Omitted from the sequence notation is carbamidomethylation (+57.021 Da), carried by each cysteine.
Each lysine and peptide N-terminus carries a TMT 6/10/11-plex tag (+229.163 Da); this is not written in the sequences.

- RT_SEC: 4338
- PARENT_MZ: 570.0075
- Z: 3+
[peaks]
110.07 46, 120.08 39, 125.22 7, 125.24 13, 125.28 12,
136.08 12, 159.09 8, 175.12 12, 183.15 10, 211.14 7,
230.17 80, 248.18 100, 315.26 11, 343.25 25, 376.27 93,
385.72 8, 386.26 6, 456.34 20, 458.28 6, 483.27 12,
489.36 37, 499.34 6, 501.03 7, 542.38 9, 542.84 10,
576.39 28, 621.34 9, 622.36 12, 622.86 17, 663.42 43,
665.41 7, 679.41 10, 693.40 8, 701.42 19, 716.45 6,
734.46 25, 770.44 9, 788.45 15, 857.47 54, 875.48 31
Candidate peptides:
* IINMSSVASSIK: very high
Monoisotopic mass: 1707.0006 Da
Mass error: +0.0 ppm
Share of listed intensity explained: 57%
Bond coverage: 10 of 11
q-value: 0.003
Protein match: Dehydrogenase/reductase SDR family member 6 (BDH2, A0A8C5AVF9)
Position in protein: 157-168
Residues the ladder does not order: N3-M4
Matched peaks:
y1 376.27
cleaved tag 230.17
b6-H2O 857.47
y4 663.42
y2 489.36
b6 875.48
y3 576.39
y5 734.46
b1 343.25
b2 456.34
b4 701.42
b5 788.45
a1 315.26
b5-H2O 770.44
a3 542.38
y5-H2O 716.45

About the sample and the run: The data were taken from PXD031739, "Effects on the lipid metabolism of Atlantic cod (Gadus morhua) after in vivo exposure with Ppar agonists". The sample originates from Gadus morhua. Juvenile male Atlantic cod were injected with the Ppar agonists WY-14,643 or GW501516 at low and high dose, or with solvent control. Liver proteomics with TMT 10-plex labelling was used to study effects on lipid metabolism. Experimental condition: material: liver. Digestion: trypsin. Setup: Q Exactive, HCD.